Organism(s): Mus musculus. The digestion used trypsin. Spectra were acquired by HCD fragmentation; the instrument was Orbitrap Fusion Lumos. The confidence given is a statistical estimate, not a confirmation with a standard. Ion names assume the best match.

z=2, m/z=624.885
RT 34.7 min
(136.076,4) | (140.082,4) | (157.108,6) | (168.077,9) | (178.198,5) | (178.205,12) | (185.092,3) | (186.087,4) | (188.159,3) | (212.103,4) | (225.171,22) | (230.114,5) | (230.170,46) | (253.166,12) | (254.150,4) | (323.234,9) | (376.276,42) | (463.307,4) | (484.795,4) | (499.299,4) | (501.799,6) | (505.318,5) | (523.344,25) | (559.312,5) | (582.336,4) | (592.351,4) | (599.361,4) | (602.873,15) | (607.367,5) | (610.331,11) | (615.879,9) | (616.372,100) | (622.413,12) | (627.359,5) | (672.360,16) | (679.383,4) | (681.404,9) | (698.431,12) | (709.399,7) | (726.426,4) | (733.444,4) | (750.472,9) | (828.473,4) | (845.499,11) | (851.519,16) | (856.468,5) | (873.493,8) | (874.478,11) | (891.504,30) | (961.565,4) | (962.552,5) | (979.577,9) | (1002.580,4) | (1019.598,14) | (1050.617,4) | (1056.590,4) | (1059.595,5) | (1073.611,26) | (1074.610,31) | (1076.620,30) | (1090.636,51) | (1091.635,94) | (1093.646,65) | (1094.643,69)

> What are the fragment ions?
616.37 -> parent-NH3^2+, 230.17 -> cleaved tag, 376.28 -> y1, 523.34 -> y2, 851.52 -> y5, 253.17 -> b2-NH3, 622.41 -> y3, 698.43 -> a6, 845.50 -> a7, 610.33 -> b5-NH3, 979.58 -> y6, 750.47 -> y4, 615.88 -> parent-H2O^2+, 873.49 -> b7, 709.40 -> b6-NH3, 627.36 -> b5, 856.47 -> b7-NH3, 962.55 -> y6-NH3, 726.43 -> b6, 733.44 -> y4-NH3, 499.30 -> b4, 961.57 -> y6-H2O, 599.36 -> a5

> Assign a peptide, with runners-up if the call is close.
RLQTQVFK[+229.1629]
ID confidence: firm, 99%

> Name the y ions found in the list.
y1, y2, y3, y4, y5 and y6.